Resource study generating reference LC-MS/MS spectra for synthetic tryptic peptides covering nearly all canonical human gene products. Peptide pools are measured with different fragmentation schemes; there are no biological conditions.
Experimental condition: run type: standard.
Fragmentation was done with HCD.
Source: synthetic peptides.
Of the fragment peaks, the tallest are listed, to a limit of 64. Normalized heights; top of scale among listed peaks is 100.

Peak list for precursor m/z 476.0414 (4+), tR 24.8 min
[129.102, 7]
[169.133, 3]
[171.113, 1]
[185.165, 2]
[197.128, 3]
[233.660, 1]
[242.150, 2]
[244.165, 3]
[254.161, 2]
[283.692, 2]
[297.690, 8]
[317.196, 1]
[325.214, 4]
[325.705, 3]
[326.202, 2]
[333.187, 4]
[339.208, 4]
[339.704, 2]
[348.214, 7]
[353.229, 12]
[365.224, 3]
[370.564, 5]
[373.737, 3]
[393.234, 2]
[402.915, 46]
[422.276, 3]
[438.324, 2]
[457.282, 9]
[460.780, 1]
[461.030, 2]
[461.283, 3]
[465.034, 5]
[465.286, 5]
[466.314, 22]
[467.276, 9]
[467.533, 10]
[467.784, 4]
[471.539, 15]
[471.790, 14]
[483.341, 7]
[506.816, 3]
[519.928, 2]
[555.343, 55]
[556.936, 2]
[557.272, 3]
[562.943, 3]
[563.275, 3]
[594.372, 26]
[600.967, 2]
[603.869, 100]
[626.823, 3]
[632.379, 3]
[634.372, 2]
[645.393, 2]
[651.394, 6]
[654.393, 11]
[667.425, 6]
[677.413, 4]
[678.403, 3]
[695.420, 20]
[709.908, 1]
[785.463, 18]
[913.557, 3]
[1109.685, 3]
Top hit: RPVLQTPPVKPNLKSAR (secure, 99%)
Mods: none
Chemical formula: C85H149N27O22
Precursor error: -0.3 ppm
Observed mass: 1900.136 Da
Marked peaks: 333.187 [y3], 461.283 [y4], 785.463 [y7], 393.234 [y7^2], 913.557 [y8], 457.282 [y8^2], 506.816 [y9^2], 1109.685 [y10], 555.343 [y10^2], 370.564 [y10^3], 603.869 [y11^2], 402.915 [y11^3], 654.393 [y12^2], 254.161 [b2], 353.229 [b3], 466.314 [b4], 233.660 [b4^2], 594.372 [b5], 297.690 [b5^2], 695.420 [b6], 348.214 [b6^2], 645.393 [y12-H2O^2], 709.908 [y13-NH3^2], 677.413 [b6-H2O], 339.208 [b6-H2O^2], 339.704 [b6-NH3^2], 667.425 [a6], 471.539 [prec-H2O^4], 471.790 [prec-NH3^4], 169.133 [PV-CO internal], 197.128 [PV internal], 242.150 [LQ internal], 422.276 [PPVK internal]